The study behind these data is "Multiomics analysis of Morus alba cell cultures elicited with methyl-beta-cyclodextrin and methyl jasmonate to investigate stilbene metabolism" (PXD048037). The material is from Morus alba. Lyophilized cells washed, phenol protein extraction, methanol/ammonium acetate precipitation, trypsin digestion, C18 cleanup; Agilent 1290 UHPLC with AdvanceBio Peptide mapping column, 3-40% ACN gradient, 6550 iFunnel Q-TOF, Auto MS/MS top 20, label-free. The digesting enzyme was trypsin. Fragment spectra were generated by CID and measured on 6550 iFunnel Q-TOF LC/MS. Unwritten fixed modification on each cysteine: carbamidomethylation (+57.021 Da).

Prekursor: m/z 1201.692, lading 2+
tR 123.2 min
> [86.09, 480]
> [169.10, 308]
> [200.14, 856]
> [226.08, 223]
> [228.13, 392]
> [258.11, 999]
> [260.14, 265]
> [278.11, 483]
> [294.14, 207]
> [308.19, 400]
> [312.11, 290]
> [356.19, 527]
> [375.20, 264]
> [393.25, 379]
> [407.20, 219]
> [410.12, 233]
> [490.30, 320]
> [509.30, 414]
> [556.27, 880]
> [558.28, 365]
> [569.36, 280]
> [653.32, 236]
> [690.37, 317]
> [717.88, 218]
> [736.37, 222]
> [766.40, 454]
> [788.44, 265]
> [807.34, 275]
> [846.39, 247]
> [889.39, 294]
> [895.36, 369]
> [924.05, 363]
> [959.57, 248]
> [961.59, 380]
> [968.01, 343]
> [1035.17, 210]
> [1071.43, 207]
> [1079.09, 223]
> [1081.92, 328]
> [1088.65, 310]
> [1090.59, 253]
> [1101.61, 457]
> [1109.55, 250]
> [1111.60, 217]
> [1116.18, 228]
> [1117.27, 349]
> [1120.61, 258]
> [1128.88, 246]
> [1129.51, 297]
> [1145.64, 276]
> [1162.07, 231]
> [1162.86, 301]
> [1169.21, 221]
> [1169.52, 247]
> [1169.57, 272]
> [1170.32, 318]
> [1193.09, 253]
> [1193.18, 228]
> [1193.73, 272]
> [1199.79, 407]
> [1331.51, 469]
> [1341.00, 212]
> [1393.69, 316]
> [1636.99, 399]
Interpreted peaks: 86.09 imm(L/I) | 200.14 a2 | 228.13 b2 | 356.19 b3 | 393.25 y3 | 556.27 b5 | 653.32 b6 | 766.40 b7 | 924.05 y17++ | 959.57 y18++ | 1079.09 b20++ | 1090.59 b10 | 1193.18 precursor-NH3++ | 1636.99 y15
Leading candidate: NIQEAPLPLNVILSISHAVFVK, probability 0.90
Molecular formula: C112H184N28O30
Share of listed intensity explained: 28%
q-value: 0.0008
Observed mass: 2401.369 Da
Order not shown by the fragments: N1-I2, P8-N10, V11-V19, V21-K22